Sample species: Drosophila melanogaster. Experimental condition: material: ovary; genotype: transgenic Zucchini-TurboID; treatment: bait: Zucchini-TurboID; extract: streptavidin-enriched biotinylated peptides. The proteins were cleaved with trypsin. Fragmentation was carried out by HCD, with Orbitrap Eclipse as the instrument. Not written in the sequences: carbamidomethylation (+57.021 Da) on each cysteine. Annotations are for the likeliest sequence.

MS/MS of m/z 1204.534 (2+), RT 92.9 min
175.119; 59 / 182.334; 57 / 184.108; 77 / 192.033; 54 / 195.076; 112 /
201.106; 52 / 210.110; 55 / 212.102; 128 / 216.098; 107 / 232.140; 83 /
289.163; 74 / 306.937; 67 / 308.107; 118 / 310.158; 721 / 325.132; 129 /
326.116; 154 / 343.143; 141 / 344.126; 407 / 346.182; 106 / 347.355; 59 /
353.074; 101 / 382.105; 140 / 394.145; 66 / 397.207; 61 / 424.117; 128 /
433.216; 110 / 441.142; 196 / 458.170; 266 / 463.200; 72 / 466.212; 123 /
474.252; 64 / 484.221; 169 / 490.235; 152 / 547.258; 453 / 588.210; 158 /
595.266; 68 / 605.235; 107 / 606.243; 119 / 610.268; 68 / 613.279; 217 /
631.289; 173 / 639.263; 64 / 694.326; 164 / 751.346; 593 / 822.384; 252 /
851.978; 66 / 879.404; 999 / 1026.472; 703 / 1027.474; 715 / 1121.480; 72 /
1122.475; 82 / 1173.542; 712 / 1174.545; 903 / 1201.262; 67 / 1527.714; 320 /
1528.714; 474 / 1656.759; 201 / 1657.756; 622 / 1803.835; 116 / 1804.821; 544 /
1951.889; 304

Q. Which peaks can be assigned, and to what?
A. 879.40 is y11+; 1174.55 is y13+ iso1; 1027.47 is y12+ iso1; 1173.54 is y13+; 1026.47 is y12+; 751.35 is y9+; 1528.71 is y14+ iso1; 547.26 is y7+; 344.13 is int(PMD); 1527.71 is y14+; 458.17 is b4+; 822.38 is y10+; 613.28 is int(FEK[Biotin]-H2O); 1656.76 is y15+; 441.14 is b4-NH3+; 631.29 is int(FEK[Biotin]); 484.22 is int(EK[Biotin]); 694.33 is y8+; 588.21 is b5-NH3+; 326.12 is b3-NH3+; 490.24 is y6+; 343.14 is b3+; 325.13 is b3-H2O+; 212.10 is b2+; 466.21 is int(EK[Biotin]-H2O); 1803.84 is y16+; 195.08 is b2-NH3+; 433.22 is y5+; 605.24 is b5+; 346.18 is y4+; 232.14 is y2+; 184.11 is a2+; 289.16 is y3+; 394.15 is int(MDF); 175.12 is y1+

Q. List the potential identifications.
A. NPMDFFEK[Biotin]FFGAGFGGSGGGR (confidence 90%)